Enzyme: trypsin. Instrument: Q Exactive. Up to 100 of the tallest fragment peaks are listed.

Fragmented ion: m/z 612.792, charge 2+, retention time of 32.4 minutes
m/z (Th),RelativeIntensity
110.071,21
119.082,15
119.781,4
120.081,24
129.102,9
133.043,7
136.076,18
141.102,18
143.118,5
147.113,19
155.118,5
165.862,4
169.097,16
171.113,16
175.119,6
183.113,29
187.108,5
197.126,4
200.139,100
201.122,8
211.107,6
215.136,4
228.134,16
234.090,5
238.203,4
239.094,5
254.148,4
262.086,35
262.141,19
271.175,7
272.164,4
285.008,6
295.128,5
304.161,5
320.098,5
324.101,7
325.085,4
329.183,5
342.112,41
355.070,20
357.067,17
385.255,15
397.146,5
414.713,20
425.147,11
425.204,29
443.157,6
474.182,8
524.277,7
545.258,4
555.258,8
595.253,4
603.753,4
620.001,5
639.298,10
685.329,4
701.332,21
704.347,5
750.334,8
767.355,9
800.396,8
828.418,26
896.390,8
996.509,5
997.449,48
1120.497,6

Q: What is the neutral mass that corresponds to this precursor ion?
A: Mass (neutral) 1223.569 Da, computed as (m/z − 1.00728) × 2.

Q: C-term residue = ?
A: K (lysine).

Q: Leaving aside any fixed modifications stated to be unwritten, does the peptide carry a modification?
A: No reportable modification.

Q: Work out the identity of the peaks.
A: 147.113 y1 | 262.141 y2 | 425.204 y3 | 524.277 y4 | 639.298 y5 | 767.355 y6 | 896.390 y7 | 997.449 y8 | 228.134 b2 | 329.183 b3 | 129.102 y1-H2O | 750.334 y6-NH3 | 211.107 b2-NH3 | 200.139 a2 | 474.182 internal-TEQD | 136.076 immonium Y

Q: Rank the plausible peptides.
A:
1. NLTEQDVYDK (firm, 99%)

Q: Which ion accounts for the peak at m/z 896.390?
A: m/z: 896.390 | Ion: y7 | Description: the last 7 residues (EQDVYDK), charge 1+